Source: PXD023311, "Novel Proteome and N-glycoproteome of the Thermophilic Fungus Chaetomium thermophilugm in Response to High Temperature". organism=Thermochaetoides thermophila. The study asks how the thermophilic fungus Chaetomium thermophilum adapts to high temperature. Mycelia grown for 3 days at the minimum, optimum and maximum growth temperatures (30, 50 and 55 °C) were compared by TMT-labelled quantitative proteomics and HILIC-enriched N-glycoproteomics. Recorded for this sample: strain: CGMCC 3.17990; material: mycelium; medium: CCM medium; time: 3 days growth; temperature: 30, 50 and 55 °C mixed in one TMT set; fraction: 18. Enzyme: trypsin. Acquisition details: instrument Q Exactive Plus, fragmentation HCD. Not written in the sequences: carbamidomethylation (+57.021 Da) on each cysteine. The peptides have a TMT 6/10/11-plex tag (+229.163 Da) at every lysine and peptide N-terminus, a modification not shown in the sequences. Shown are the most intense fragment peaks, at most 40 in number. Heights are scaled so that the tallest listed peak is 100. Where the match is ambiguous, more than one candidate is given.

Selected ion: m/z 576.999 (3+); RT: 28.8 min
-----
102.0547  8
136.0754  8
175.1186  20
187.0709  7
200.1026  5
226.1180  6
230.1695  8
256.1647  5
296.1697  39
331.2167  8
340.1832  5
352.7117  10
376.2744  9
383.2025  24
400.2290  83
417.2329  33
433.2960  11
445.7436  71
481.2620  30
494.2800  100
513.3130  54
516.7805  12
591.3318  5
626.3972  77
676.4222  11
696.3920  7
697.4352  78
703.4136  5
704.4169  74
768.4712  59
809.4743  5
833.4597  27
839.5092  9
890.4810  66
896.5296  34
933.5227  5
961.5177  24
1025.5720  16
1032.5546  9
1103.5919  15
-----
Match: TYPLEGAAALLPQR - 99%
Modifications: only the fixed ones
Formula: C76[13C]4H130N19[15N]O22
Matched intensity: 79%
Peak annotations: [(102.0547, "immonium E"), (136.0754, "immonium Y"), (175.1186, "y1"), (187.0709, "int(EG)"), (200.1026, "int(GAA)"), (226.1180, "int(PQ)"), (230.1695, "whole tag"), (256.1647, "int(AAL)"), (331.2167, "b1"), (340.1832, "int(PLE)"), (383.2025, "y3-17"), (400.2290, "y3"), (494.2800, "b2"), (513.3130, "y4"), (591.3318, "b3"), (626.3972, "y5"), (676.4222, "a4"), (697.4352, "y6"), (704.4169, "b4"), (768.4712, "y7"), (833.4597, "b5"), (839.5092, "y8"), (890.4810, "b6"), (896.5296, "y9"), (933.5227, "a7"), (961.5177, "b7"), (1025.5720, "y10"), (1032.5546, "b8"), (1103.5919, "b9")]